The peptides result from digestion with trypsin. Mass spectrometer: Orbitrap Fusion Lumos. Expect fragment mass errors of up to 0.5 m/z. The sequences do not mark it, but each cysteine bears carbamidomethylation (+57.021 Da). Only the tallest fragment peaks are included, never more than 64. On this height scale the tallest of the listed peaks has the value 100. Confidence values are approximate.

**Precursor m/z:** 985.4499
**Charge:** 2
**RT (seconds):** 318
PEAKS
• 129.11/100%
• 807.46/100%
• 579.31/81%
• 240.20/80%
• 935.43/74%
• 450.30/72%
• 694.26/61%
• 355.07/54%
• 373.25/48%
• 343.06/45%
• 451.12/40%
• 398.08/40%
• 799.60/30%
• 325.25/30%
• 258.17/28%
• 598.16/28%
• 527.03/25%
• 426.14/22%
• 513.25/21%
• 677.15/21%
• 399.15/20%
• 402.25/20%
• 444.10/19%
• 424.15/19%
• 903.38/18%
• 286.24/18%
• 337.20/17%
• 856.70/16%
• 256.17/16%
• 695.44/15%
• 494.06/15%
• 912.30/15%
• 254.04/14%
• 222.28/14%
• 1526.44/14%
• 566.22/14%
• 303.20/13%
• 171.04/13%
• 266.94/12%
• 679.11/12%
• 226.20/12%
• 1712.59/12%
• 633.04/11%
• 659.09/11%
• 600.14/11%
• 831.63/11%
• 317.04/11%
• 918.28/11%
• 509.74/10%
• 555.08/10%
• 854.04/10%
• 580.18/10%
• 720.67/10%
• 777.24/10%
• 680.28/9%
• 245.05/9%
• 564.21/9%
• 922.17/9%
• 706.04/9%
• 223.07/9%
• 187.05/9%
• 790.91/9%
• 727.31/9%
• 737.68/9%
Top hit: EKDASSCQEQLDEFRK (99%)
PTMs: only the fixed ones; Chemical formula: C80H128N24O32S; Calculated mass: 1968.8847 Da; Share of listed intensity explained: 54%; Bonds covered: 9 of 15; Observed mass: 1968.885 Da
Fragment ions: 129.11 [y1-H2O] | 807.46 [y6] | 579.31 [y4] | 240.20 [b2-H2O] | 935.43 [y7] | 450.30 [y3] | 694.26 [y5] | 355.07 [b3-H2O] | 373.25 [b3] | 799.60 [y13²⁺] | 258.17 [b2] | 426.14 [b4-H2O] | 513.25 [b5-H2O] | 444.10 [b4] | 286.24 [y2-NH3] | 695.44 [y5 M+1] | 303.20 [y2] | 580.18 [y4 M+1]